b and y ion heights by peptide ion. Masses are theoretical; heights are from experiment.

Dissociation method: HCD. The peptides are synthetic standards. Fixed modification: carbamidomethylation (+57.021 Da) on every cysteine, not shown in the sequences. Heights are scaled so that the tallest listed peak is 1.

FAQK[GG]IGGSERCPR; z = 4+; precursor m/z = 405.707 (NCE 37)
459.714[1.00] = y8^2+
516.256[0.44] = y9^2+
516.759[0.23] = b9^2+
432.202[0.11] = y3
272.172[0.10] = y2
431.203[0.10] = y7^2+
219.113[0.09] = b2
294.655[0.09] = y4^2+
175.119[0.08] = y1
347.171[0.05] = b3
637.325[0.05] = y10^2+
295.158[0.03] = b4^2+
402.693[0.03] = y6^2+
359.177[0.02] = y5^2+
589.309[0.02] = b4
918.421[0.01] = y8

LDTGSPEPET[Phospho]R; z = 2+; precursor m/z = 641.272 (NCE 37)
229.118[1.00] = b2
582.228[0.81] = y4
808.324[0.81] = y6
797.368[0.70] = b8
175.119[0.51] = y1
952.377[0.18] = y8
330.166[0.15] = b3
387.187[0.15] = b4
404.665[0.15] = y6^2+
1053.425[0.12] = y9
474.219[0.11] = b5
895.356[0.11] = y7

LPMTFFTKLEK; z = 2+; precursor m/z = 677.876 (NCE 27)
621.334[1.00] = y10^2+
1013.567[0.19] = y8
1144.607[0.17] = y9
211.144[0.12] = b2
912.519[0.12] = y7
572.807[0.10] = y9^2+
765.451[0.10] = y6
147.113[0.05] = y1
276.155[0.05] = y2
443.232[0.05] = b4
618.382[0.05] = y5
1208.638[0.05] = b10
1241.660[0.05] = y10
342.185[0.02] = b3
389.239[0.02] = y3
966.512[0.02] = b8

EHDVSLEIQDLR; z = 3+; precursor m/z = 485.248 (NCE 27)
531.289[1.00] = y4
810.363[0.61] = b7
644.373[0.56] = y5
288.203[0.50] = y2
403.230[0.41] = y3
568.236[0.29] = b5
681.320[0.24] = b6
322.690[0.20] = y5^2+
773.415[0.17] = y6
481.204[0.14] = b4
175.119[0.09] = y1
266.148[0.08] = y4^2+
382.136[0.08] = b3
267.109[0.07] = b2
405.685[0.04] = b7^2+
923.447[0.04] = b8

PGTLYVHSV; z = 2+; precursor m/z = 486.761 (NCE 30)
342.177[1.00] = y3
875.462[0.70] = y8
155.081[0.58] = b2
256.129[0.49] = b3
384.706[0.46] = b7^2+
604.309[0.44] = y5
428.222[0.33] = b8^2+
532.277[0.31] = b5
631.345[0.31] = b6
205.118[0.30] = y2
441.246[0.29] = y4
818.441[0.26] = y7
717.393[0.25] = y6
369.213[0.19] = b4
768.404[0.12] = b7
118.086[0.04] = y1
359.200[0.03] = y6^2+
855.436[0.01] = b8

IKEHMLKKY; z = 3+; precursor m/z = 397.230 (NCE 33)
310.176[1.00] = y2
538.800[0.79] = y8^2+
639.328[0.49] = b5
410.231[0.48] = y6^2+
182.081[0.43] = y1
438.271[0.35] = y3
242.186[0.32] = b2
551.355[0.23] = y4
474.752[0.22] = y7^2+
682.396[0.22] = y5
819.455[0.16] = y6
948.497[0.08] = y7
341.701[0.06] = y5^2+
371.229[0.06] = b3
254.648[0.03] = b4^2+
440.757[0.03] = b7^2+
752.412[0.03] = b6
276.181[0.01] = y4^2+
880.507[0.01] = b7

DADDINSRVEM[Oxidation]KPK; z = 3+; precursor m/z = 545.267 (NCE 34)
244.166[1.00] = y2
724.364[0.91] = y12^2+
187.071[0.63] = b2
666.851[0.37] = y11^2+
552.795[0.33] = y9^2+
609.337[0.30] = y10^2+
147.113[0.28] = y1
495.774[0.28] = y8^2+
302.098[0.19] = b3
417.125[0.09] = b4
372.261[0.07] = y3
519.296[0.07] = y4
695.817[0.05] = b12^2+
648.339[0.02] = y5
759.883[0.02] = y13^2+

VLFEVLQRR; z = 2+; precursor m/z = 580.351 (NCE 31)
175.119[1.00] = y1
213.160[0.83] = b2
474.275[0.73] = y7^2+
336.219[0.64] = y5^2+
530.817[0.46] = y8^2+
985.583[0.37] = b8
489.271[0.35] = b4
947.542[0.25] = y7
360.228[0.19] = b3
671.431[0.15] = y5
800.474[0.15] = y6
701.423[0.12] = b6
588.339[0.11] = b5
400.741[0.10] = y6^2+
459.279[0.10] = y3
331.220[0.09] = y2

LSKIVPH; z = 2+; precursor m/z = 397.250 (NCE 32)
253.130[1.00] = y2
156.077[0.36] = y1
340.708[0.18] = y6^2+
297.192[0.13] = y5^2+
465.282[0.13] = y4
352.198[0.12] = y3
680.409[0.08] = y6
329.218[0.07] = b3
593.377[0.07] = y5
201.123[0.05] = b2
442.302[0.04] = b4
541.371[0.03] = b5